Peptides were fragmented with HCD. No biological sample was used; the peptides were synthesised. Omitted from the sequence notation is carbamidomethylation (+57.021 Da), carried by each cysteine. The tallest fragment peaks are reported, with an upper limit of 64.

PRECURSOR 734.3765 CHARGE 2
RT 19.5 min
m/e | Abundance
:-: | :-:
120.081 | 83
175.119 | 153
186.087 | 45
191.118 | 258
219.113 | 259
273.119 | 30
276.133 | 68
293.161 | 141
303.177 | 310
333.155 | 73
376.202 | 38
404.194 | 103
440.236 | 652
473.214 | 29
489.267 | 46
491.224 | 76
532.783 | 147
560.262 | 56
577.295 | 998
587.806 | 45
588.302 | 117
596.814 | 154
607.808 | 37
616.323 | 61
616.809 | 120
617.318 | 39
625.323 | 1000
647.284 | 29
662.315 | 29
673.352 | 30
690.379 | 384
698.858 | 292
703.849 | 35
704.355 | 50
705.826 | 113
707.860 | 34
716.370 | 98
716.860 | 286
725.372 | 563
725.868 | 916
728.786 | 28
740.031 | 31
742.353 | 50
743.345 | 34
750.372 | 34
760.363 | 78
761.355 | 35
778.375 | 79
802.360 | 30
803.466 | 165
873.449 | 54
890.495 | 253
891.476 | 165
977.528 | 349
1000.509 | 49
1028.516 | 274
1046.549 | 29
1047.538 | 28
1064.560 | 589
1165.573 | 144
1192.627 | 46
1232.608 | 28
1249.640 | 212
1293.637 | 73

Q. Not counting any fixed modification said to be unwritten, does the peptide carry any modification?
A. No modifications to list.

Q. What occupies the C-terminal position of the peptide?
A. R, arginine.

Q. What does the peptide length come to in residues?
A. Number of residues: 13.

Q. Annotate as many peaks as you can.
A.
120.081: imm F
175.119: y1
186.087: internal GQ
191.118: a2
219.113: b2
273.119: internal GQS
276.133: b3
303.177: y2
333.155: internal FGQ
404.194: b4
440.236: y3
473.214: b5-18
489.267: y8(2+)
491.224: b5
532.783: y9(2+)
577.295: y4
587.806: y10-18(2+)
588.302: y10-17(2+)
596.814: y10(2+)
616.323: y11-18(2+)
616.809: y11-17(2+)
625.323: y11(2+)
647.284: b7-18
673.352: y5-17
690.379: y5
698.858: y12(2+)
725.372: precursor-18(2+)
725.868: precursor-17(2+)
760.363: b8-18
778.375: b8
803.466: y6
873.449: b9-18
890.495: y7
977.528: y8
1028.516: b10
1046.549: y9-18
1047.538: y9-17
1064.560: y9
1165.573: b11
1192.627: y10
1232.608: y11-17
1249.640: y11
1293.637: b12

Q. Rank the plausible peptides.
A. AFGQSSSLIHHQR
Posterior probability: 99%

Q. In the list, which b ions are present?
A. b2, b3, b4, b5, b8, b10, b11 and b12.

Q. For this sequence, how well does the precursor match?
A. Error +0.4 ppm vs. calculated m/z 734.3762.

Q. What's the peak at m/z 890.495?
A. Ion y7 is the peak at m/z 890.495: the last 7 residues (SLIHHQR), charge 1+.